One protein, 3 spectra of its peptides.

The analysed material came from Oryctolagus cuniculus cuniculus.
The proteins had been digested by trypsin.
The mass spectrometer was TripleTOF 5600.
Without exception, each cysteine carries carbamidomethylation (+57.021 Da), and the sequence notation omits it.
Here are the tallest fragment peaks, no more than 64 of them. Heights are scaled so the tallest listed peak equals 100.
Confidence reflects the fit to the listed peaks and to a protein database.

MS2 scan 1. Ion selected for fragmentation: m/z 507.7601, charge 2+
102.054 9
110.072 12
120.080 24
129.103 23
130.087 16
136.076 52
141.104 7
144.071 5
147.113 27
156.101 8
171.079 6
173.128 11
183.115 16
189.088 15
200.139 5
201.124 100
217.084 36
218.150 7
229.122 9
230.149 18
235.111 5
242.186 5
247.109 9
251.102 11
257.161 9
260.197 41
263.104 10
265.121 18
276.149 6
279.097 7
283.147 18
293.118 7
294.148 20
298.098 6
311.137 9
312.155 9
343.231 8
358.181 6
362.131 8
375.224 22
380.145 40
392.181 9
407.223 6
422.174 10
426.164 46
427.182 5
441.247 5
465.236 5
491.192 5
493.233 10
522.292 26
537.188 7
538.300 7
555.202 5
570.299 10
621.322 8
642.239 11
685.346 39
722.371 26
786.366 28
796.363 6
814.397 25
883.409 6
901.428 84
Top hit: LSEYFDIK
Certainty: 0.99
Fragment matches: 147.11 y1 | 260.20 y2 | 375.22 y3 | 522.29 y4 | 814.40 y6 | 901.43 y7 | 201.12 b2 | 493.23 b4 | 129.10 y1-H2O | 130.09 y1-NH3 | 242.19 y2-H2O | 183.12 b2-H2O | 312.16 b3-H2O | 173.13 a2 | 465.24 a4 | 189.09 internal SE-CO | 217.08 internal SE | 263.10 internal FD | 311.14 internal YF | 362.13 internal SEY-H2O | 380.15 internal SEY | 426.16 internal YFD | 102.05 imm. E | 120.08 imm. F | 136.08 imm. Y

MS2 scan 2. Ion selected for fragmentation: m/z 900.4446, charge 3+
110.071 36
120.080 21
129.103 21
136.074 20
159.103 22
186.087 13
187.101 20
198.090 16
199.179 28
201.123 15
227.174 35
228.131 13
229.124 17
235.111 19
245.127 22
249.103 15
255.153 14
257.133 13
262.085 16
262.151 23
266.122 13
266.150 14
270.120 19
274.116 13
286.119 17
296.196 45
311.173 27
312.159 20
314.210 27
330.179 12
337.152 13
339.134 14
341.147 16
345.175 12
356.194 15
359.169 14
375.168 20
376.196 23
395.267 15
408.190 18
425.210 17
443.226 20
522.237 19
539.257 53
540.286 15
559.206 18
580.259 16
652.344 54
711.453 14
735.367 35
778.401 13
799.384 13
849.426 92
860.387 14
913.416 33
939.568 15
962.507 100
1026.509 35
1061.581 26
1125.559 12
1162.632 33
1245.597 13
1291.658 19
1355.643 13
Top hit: LISVGQASSEASDVETVINM[+15.9949]LYNSR
Certainty: 0.99
Fragment matches: 262.15 y2 | 376.20 y3 | 539.26 y4 | 652.34 y5 | 799.38 y6 | 913.42 y7 | 1026.51 y8 | 1125.56 y9 | 1355.64 y11 | 227.17 b2 | 314.21 b3 | 1245.60 b13 | 245.13 y2-NH3 | 359.17 y3-NH3 | 522.24 y4-NH3 | 849.43 y7-CH4SO | 962.51 y8-CH4SO | 1061.58 y9-CH4SO | 1291.66 y11-CH4SO | 296.20 b3-H2O | 395.27 b4-H2O | 199.18 a2 | 356.19 internal VGQA | 375.17 internal INM[+15.9949] | 136.07 imm. Y

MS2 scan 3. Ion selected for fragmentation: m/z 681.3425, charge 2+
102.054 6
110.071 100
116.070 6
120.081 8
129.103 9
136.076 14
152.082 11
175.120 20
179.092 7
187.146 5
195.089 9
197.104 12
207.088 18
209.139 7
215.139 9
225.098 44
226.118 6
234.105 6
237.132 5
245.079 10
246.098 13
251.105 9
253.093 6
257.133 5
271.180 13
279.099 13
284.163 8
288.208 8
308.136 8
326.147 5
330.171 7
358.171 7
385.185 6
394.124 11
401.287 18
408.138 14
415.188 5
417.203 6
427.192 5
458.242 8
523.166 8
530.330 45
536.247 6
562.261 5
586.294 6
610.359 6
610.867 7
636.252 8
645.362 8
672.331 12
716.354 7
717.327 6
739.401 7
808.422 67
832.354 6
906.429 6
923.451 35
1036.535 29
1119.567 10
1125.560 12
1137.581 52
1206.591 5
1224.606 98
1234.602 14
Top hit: HSTLDYDEILR
Certainty: 0.90
Fragment matches: 175.12 y1 | 288.21 y2 | 401.29 y3 | 530.33 y4 | 645.36 y5 | 808.42 y6 | 923.45 y7 | 1036.54 y8 | 1137.58 y9 | 1224.61 y10 | 225.10 b2 | 326.15 b3 | 717.33 b6 | 832.35 b7 | 271.18 y2-NH3 | 906.43 y7-NH3 | 1119.57 y9-H2O | 1206.59 y10-H2O | 207.09 b2-H2O | 308.14 b3-H2O | 536.25 b5-H2O | 197.10 a2 | 672.33 prec-H2O^2 | 187.15 internal TL-CO | 215.14 internal TL | 245.08 internal DE | 251.11 internal DY-CO | 279.10 internal DY | 394.12 internal DYD | 408.14 internal YDE | 417.20 internal STLD | 523.17 internal DYDE | 102.05 imm. E | 110.07 imm. H | 136.08 imm. Y

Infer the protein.
Sperm equatorial segment protein 1 (SPESP1, G1TZA8).

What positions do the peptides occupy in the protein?
HSTLDYDEILR (212-222), LISVGQASSEASDVETVINMLYNSR (277-301), LSEYFDIK (304-311).

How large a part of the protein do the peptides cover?
Of the 344 residues in the protein, the peptides cover 44, or 13%.